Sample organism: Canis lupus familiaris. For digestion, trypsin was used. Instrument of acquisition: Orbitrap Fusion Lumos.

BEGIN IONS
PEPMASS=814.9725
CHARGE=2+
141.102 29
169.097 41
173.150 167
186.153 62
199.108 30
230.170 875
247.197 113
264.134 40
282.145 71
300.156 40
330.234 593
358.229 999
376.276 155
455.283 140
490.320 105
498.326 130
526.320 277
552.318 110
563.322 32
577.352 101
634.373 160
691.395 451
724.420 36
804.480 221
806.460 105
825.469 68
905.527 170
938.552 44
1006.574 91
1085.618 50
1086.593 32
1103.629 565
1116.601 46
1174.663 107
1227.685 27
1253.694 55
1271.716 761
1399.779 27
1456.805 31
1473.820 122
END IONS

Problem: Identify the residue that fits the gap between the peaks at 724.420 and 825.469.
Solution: The gap is 101.049, which matches threonine (T), residue mass 101.048.

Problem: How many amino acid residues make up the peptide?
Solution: Number of residues: 12.

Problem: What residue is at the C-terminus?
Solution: The residue is lysine (K).

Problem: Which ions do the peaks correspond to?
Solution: 376.276 y1 +K(tmt), 490.320 y2 +N, 577.352 y3 +S, 634.373 y4 +G, 691.395 y5 +G, 804.480 y6 +L, 905.527 y7 +T, 1006.574 y8 +T, 1103.629 y9 +P, 552.318 y9^2+, 1174.663 y10 +A, 1271.716 y11 +P, 358.229 b1 +(tmt)-Q, 455.283 b2 +P, 526.320 b3 +A, 724.420 b5 +PT, 825.469 b6 +T, 938.552 b7 +L, 1085.618 y9-H2O, 1086.593 y9-NH3, 330.234 a1, 498.326 a3, 806.460 parent-NH3^2+, 141.102 internal-PA-CO, 169.097 internal-PA, 199.108 internal-PT, 282.145 internal-PTT-H2O, 300.156 internal-PTT, 230.170 intact tag

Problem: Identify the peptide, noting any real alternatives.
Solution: (tmt)-QPAPTTLGGSNK(tmt), 99%

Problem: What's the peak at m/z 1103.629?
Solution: The ion y9 accounts for m/z 1103.629: the last 9 residues (PTTLGGSNK), charge 1+.

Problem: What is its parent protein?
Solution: Microtubule-associated protein (MAP4, A0A8C0P3H4), residues 1938 to 1949.

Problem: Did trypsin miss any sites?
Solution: It has none.

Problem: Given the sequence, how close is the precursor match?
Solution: Referenced to the computed m/z of 814.9722, the error is +0.3 ppm.